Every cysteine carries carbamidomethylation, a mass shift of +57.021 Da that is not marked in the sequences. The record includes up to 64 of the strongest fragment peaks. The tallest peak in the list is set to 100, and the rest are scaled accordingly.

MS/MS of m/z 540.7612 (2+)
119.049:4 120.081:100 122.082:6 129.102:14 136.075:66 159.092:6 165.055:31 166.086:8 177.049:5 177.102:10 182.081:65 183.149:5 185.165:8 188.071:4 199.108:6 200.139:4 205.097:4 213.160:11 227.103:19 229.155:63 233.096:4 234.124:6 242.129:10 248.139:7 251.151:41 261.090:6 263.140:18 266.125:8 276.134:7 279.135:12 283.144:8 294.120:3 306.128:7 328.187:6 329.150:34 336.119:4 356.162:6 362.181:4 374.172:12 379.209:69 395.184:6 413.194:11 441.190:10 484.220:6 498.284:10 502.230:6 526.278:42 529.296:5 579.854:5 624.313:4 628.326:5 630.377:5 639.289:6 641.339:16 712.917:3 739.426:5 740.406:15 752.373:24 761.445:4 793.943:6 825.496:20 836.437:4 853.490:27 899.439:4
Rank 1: IHQFPEFY
How sure: 0.99
Modifications: none; Calculated monoisotopic mass: 1079.5076 Da; Precursor error: +0.2 ppm; Backbone bonds with an ion: 6 of 7; Residues whose order the peaks leave open: P5-E6
Annotation: {"immonium F": 120.081, "immonium Y": 136.075, "y1": 182.081, "internal PE-CO": 199.108, "internal PE": 227.103, "internal QF-CO": 248.139, "b2": 251.151, "internal HQ": 266.125, "internal QF": 276.134, "y2": 329.150, "internal FPE-H2O": 356.162, "b3-NH3": 362.181, "internal FPE": 374.172, "b3": 379.209, "internal HQF": 413.194, "y7^2+": 484.220, "a4": 498.284, "internal QFPE": 502.230, "b4": 526.278, "b6": 752.373, "b7": 899.439}

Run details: Sample source (organism): Caenorhabditis elegans. Recorded for this sample: strain: syp-4::ha(ie29); gfp::cosa-1(meIs8); genotype: HA-tagged SYP-4, GFP-tagged COSA-1; material: meiotic nuclei from germline; time: young adult (48 hours after L1); medium: peptone-enriched nematode growth medium with E. coli OP50; treatment: bait: anti-HA antibody (SYP-4::HA); extract: anti-HA immunoprecipitation, in-gel digestion. Protein digestion was performed with chymotrypsin.